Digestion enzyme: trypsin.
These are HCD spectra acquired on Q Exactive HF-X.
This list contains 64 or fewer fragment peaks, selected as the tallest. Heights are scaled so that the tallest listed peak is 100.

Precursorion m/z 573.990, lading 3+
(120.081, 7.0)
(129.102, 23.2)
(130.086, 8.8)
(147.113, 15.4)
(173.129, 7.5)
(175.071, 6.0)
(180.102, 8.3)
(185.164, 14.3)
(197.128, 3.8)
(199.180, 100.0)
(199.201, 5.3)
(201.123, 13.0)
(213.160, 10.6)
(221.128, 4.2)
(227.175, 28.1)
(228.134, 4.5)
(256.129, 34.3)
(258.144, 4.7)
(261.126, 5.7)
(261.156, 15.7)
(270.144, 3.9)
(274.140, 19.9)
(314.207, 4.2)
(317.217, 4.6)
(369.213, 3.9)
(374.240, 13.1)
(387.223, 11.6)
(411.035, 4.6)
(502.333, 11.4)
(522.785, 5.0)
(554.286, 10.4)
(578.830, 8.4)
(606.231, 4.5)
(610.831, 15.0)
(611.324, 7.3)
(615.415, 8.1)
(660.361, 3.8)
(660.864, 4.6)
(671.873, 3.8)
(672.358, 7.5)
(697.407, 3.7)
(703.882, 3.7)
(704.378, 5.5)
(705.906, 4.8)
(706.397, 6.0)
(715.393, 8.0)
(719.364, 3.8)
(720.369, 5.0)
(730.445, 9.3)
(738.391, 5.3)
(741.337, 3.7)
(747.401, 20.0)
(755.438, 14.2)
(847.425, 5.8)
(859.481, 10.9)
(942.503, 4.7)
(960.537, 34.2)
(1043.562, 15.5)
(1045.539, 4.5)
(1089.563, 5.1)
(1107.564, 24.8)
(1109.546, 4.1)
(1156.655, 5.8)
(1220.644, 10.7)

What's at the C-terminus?
Residue: lysine (K).

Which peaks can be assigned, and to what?
| m/z | ion |
|---|---|
| 147.113 | y1 |
| 261.156 | y2 |
| 374.240 | y3 |
| 502.333 | y4 |
| 615.415 | y5 |
| 730.445 | y6 |
| 859.481 | y7 |
| 960.537 | y8 |
| 1107.564 | y9 |
| 554.286 | y9 2+ |
| 1220.644 | y10 |
| 610.831 | y10 2+ |
| 660.361 | y11 2+ |
| 703.882 | y12 2+ |
| 747.401 | y13 2+ |
| 227.175 | b2 |
| 314.207 | b3 |
| 129.102 | y1-H2O |
| 130.086 | y1-NH3 |
| 1089.563 | y9-H2O |
| 1156.655 | y10-CH4SO |
| 578.830 | y10-CH4SO 2+ |
| 715.393 | y13-CH4SO 2+ |
| 738.391 | y13-H2O 2+ |
| 199.180 | a2 |
| 173.129 | internal IS-CO |
| 175.071 | internal SS |
| 185.164 | internal VI-CO |
| 201.123 | internal IS |
| 213.160 | internal VI |
| 228.134 | internal LN |
| 256.129 | internal SSV-H2O |
| 261.126 | internal IM[Oxidation] |
| 274.140 | internal SSV |
| 387.223 | internal ISSV |
| 660.864 | y11 2+ 13C |
| 704.378 | y12 2+ 13C |

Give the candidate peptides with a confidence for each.
IISSVIM[Oxidation]TEDIKLNK
Estimated confidence: secure, 99%
Other possibilities: none close

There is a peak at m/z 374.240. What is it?
m/z: 374.240 | Ion: y3 | Description: the last 3 residues (LNK), charge 1+

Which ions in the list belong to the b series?
b2 and b3.

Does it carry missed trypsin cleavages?
1 found, after K12.